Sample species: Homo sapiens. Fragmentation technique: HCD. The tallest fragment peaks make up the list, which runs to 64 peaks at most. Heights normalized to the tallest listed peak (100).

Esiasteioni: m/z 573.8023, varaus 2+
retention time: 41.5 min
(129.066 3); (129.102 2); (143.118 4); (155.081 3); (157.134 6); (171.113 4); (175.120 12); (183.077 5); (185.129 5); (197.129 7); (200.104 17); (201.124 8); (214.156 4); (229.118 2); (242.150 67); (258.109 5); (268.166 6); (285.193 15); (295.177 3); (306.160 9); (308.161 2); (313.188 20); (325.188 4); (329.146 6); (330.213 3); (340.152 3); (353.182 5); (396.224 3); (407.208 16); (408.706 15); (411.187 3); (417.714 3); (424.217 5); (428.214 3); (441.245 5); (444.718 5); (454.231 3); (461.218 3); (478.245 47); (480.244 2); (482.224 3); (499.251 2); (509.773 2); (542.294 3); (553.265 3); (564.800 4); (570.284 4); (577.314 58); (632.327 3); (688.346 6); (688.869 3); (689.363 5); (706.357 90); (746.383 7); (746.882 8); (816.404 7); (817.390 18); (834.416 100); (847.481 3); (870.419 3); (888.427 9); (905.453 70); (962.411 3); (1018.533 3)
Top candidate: AGLAQEVATMR
Certainty: 0.99
Chemical formula: C47H83N15O16S | Calculated monoisotopic mass: 1145.5863 Da | Explained intensity: 88% | Protein's organism: Homo sapiens | Neutral mass: 1145.590 Da
Annotation: {"129.066": "b2", "143.118": "internal GL-28", "157.134": "internal LA-28", "171.113": "internal GL", "175.120": "y1", "185.129": "internal LA", "200.104": "internal AQ", "201.124": "internal EV-28", "214.156": "a3", "229.118": "internal EV", "242.150": "b3", "258.109": "internal QE", "285.193": "a4", "295.177": "b4-18", "306.160": "y2", "313.188": "b4", "329.146": "internal AQE", "407.208": "y3", "408.706": "y7-18^2", "417.714": "y7^2", "424.217": "b5-17", "428.214": "internal AQEV", "441.245": "b5", "444.718": "y8-17^2", "461.218": "y4-17", "478.245": "y4", "509.773": "y9^2", "542.294": "a6", "553.265": "b6-17", "564.800": "prec-18^2", "570.284": "b6", "577.314": "y5", "688.346": "y6-18", "706.357": "y6", "816.404": "y7-18", "817.390": "y7-17", "834.416": "y7", "888.427": "y8-17", "905.453": "y8", "1018.533": "y9"}